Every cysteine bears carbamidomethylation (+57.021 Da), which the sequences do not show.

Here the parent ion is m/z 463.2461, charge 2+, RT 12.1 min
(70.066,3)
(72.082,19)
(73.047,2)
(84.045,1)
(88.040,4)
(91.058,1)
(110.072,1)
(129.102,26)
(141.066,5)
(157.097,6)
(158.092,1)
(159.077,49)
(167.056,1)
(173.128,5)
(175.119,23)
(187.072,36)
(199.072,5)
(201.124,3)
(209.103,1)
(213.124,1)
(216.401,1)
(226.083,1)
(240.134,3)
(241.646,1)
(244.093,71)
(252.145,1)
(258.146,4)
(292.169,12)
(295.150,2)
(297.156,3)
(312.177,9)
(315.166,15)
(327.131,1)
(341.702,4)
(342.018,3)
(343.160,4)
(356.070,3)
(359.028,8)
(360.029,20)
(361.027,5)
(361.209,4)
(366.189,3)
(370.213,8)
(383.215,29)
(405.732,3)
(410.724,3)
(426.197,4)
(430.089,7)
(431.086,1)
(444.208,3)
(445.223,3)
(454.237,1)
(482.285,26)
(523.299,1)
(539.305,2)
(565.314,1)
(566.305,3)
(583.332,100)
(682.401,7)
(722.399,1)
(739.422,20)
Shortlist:
- DAGVTVAHR, probability 0.99
Modified residues: none
Error: -0.1 ppm
Share of listed intensity explained: 86%
Backbone bonds with an ion: 8 of 8
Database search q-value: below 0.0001
Protein: Uncharacterized protein (FRAAL6767, Q0RAZ8)
Protein positions: 56-64
Residues the ladder does not order: none
Assignments: 175.119: y1 | 312.177: y2 | 383.215: y3 | 482.285: y4 | 241.646: y4 2+ | 583.332: y5 | 292.169: y5 2+ | 682.401: y6 | 341.702: y6 2+ | 739.422: y7 | 370.213: y7 2+ | 405.732: y8 2+ | 187.072: b2 | 244.093: b3 | 343.160: b4 | 444.208: b5 | 158.092: y1-NH3 | 295.150: y2-NH3 | 366.189: y3-NH3 | 565.314: y5-H2O | 566.305: y5-NH3 | 722.399: y7-NH3 | 361.209: y7-H2O 2+ | 226.083: b3-H2O | 426.197: b5-H2O | 88.040: a1 | 159.077: a2 | 315.166: a4 | 454.237: parent-H2O 2+ | 129.102: internal GV-CO | 157.097: internal GV | 173.128: internal VT-CO | 201.124: internal VT | 209.103: internal AH | 240.134: internal GVT-H2O | 258.146: internal GVT | 72.082: Imm-V | 110.072: Imm-H

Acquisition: Source organism: Frankia alni ACN14a. Conditions of this sample: strain: ACN14a. Proteolytic enzyme: trypsin. The instrument used was Q Exactive.